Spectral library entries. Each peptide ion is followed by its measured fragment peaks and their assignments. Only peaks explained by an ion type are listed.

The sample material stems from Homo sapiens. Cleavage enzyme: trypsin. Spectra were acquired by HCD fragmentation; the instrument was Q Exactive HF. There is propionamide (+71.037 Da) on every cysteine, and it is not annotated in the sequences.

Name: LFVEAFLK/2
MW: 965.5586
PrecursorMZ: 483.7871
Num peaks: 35
72.081 14 immonium V
84.045 3 immonium E-H2O
84.081 5 immonium K-NH3
86.097 100 immonium L/I
102.055 2 immonium E
120.081 67 immonium F
129.102 8 y1-H2O
130.086 4 y1-NH3
147.113 10 y1
191.118 1 int(AF-CO)
201.087 2 int(EA)
201.123 3 int(VE-CO)
219.113 3 int(AF)
219.149 7 int(FV-CO)
229.118 6 int(VE)
233.165 64 a2
242.187 2 y2-H2O
247.145 3 int(FV)
260.197 11 y2
261.160 23 b2
300.156 11 int(VEA)
332.198 2 int(AFL)
348.156 7 int(EAF)
360.227 1 b3
376.188 2 int(FVE)
407.266 8 y3
447.224 10 int(FVEA)
461.240 3 int(EAFL)
478.303 15 y4
532.312 2 a5
560.307 3 b5
589.334 3 y5-H2O
607.344 19 y5
706.414 52 y6
853.481 15 y7
Estimated confidence: 99%

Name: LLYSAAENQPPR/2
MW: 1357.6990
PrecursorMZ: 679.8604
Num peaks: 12
101.071 12 immonium Q
102.055 13 immonium E
136.076 100 immonium Y
175.119 44 y1
199.181 56 a2
227.175 43 b2
369.226 42 y3
740.369 31 y6
811.405 56 y7
882.444 46 y8
969.476 71 y9
1132.537 71 y10
Estimated confidence: 99%

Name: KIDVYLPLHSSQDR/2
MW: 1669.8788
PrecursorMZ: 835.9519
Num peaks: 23
136.076 16 immonium Y
175.119 22 y1
357.217 6 b3
378.167 10 int(DVY)
428.289 6 a4
456.284 5 b4
491.253 5 int(IDVY)
591.349 5 a5
592.271 6 y5
619.348 6 b5
704.441 10 a6
715.360 5 y12^2
715.865 7 y12^2+i
729.323 8 y6
732.432 17 b6
827.425 8 p-NH3^2
921.456 5 y8-H2O
922.453 5 y8-NH3
939.464 100 y8
1052.549 24 y9
1215.613 29 y10
1314.672 9 y11
1429.716 13 y12
Estimated confidence: 99%

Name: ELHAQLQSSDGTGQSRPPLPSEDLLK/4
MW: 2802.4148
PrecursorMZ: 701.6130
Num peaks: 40
201.124 17 int(DL-CO)
215.139 15 a2
229.118 13 int(DL)
242.152 17 int(QL)
260.197 22 y2
362.184 14 b3-H2O
373.283 20 y3
380.192 22 b3
401.222 16 y7^2
429.162 20 int(PSED)
450.246 13 int(LHAQ)
451.233 17 b4
561.279 43 b5-H2O
579.288 59 b5
655.330 14 int(PSEDLL)
669.348 30 y25^4
674.365 26 b6-H2O
676.382 21 y12^2
692.378 64 b6
740.415 19 y13^2
760.410 15 y14-NH3^2
768.922 84 y14^2
769.424 100 y14^2+i
801.437 50 y7
802.430 32 b7-H2O
819.448 21 y15^2
820.433 40 b7
838.951 15 y16-H2O^2
839.450 18 y16-NH3^2
847.956 58 y16^2
848.460 67 y16^2+i
889.455 12 b8-H2O
896.460 24 y17-H2O^2
905.474 47 y17^2
907.467 15 b8
939.986 15 y18-H2O^2
948.987 37 y18^2
983.500 23 y19-H2O^2
992.506 47 y19^2
1108.629 26 y10
Estimated confidence: 99%